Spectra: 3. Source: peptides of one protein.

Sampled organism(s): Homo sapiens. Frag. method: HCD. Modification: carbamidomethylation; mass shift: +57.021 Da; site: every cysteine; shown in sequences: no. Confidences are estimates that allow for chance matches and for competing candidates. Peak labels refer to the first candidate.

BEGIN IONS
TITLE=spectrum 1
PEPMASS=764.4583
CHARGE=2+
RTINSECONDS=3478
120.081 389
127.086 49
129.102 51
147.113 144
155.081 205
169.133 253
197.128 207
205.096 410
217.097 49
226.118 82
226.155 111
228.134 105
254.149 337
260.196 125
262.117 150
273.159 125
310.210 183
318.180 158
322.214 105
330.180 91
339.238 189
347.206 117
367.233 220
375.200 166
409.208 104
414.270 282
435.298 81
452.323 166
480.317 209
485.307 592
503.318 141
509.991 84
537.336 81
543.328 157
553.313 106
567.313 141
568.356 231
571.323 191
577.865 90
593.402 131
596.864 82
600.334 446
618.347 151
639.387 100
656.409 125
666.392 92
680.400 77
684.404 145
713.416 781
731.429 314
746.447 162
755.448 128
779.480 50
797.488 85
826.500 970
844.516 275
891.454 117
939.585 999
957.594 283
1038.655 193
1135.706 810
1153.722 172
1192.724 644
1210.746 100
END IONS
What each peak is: [(147.11, "y1"), (260.20, "y2"), (503.32, "y5"), (618.35, "y6"), (731.43, "y7"), (844.52, "y8"), (957.59, "y9"), (1153.72, "y11"), (1210.75, "y12"), (205.10, "b2"), (318.18, "b3"), (375.20, "b4"), (571.32, "b6"), (684.40, "b7"), (797.49, "b8"), (129.10, "y1-H2O"), (414.27, "y4-H2O"), (485.31, "y5-H2O"), (600.33, "y6-H2O"), (713.42, "y7-H2O"), (826.50, "y8-H2O"), (939.59, "y9-H2O"), (1038.66, "y10-H2O"), (1135.71, "y11-H2O"), (568.36, "y11-H2O^2"), (1192.72, "y12-H2O"), (596.86, "y12-H2O^2"), (553.31, "b6-H2O"), (666.39, "b7-H2O"), (779.48, "b8-H2O"), (347.21, "a4"), (543.33, "a6"), (656.41, "a7"), (755.45, "p-H2O^2"), (127.09, "internal-GP-CO"), (155.08, "internal-GP"), (169.13, "internal-PV-CO"), (197.13, "internal-PV"), (228.13, "internal-GLG"), (254.15, "internal-GPV"), (310.21, "internal-PVL"), (367.23, "internal-LGPV"), (120.08, "F immonium")]
Call: FGLGPVLLLDATALK
Assignment confidence: 0.99

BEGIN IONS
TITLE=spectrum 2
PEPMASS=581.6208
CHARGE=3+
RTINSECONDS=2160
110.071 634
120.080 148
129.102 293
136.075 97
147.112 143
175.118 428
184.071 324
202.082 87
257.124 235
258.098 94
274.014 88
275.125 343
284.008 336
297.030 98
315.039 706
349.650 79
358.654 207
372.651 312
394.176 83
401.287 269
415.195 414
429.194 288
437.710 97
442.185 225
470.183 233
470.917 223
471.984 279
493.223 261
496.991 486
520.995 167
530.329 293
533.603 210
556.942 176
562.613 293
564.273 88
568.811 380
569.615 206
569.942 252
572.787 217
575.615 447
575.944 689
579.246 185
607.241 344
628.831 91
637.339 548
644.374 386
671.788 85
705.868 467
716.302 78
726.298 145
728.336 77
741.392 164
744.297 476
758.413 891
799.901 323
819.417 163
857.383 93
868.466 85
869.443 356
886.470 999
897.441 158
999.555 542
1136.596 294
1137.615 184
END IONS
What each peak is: [(175.12, "y1"), (401.29, "y3"), (530.33, "y4"), (644.37, "y5"), (758.41, "y6"), (886.47, "y7"), (999.56, "y8"), (568.81, "y9^2"), (637.34, "y10^2"), (705.87, "y11^2"), (799.90, "y13^2"), (533.60, "y13^3"), (562.61, "y14^3"), (202.08, "b3"), (470.18, "b5"), (607.24, "b6"), (744.30, "b7"), (372.65, "b7^2"), (857.38, "b8"), (429.19, "b8^2"), (493.22, "b9^2"), (671.79, "b12^2"), (728.34, "b13^2"), (741.39, "y6-NH3"), (868.47, "y7-H2O"), (869.44, "y7-NH3"), (628.83, "y10-NH3^2"), (184.07, "b3-H2O"), (442.19, "a5"), (579.25, "a6"), (716.30, "a7"), (575.62, "p-H2O^3"), (575.94, "p-NH3^3"), (275.13, "internal-HH"), (110.07, "H immonium")]
Call: GSGMHHHLQNNELLR
Assignment confidence: 0.99

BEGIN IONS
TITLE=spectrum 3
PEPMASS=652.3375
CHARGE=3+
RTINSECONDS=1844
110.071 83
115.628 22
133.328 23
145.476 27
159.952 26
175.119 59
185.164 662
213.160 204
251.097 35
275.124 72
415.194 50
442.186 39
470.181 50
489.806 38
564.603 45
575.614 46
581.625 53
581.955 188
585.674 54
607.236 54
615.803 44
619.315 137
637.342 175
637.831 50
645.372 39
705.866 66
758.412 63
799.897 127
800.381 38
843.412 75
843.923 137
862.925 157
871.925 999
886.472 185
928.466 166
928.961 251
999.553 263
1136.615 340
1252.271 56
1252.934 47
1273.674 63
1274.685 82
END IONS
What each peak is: [(175.12, "y1"), (758.41, "y6"), (886.47, "y7"), (999.55, "y8"), (1136.62, "y9"), (1273.67, "y10"), (637.34, "y10^2"), (705.87, "y11^2"), (799.90, "y13^2"), (843.41, "y14^2"), (871.93, "y15^2"), (928.47, "y16^2"), (619.32, "y16^3"), (213.16, "b2"), (862.93, "y15-H2O^2"), (185.16, "a2"), (275.12, "internal-HH"), (110.07, "H immonium"), (928.96, "y16^2 iso1"), (1274.69, "y10 iso1")]
Call: VLGSGMHHHLQNNELLR
Assignment confidence: 0.99

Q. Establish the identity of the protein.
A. Interferon-related developmental regulator 2 (IFRD2, Q12894).

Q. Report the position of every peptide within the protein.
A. VLGSGMHHHLQNNELLR (374-390), GSGMHHHLQNNELLR (376-390), FGLGPVLLLDATALK (393-407).

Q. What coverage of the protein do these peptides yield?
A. Sequence coverage: 32/442 residues, 7%.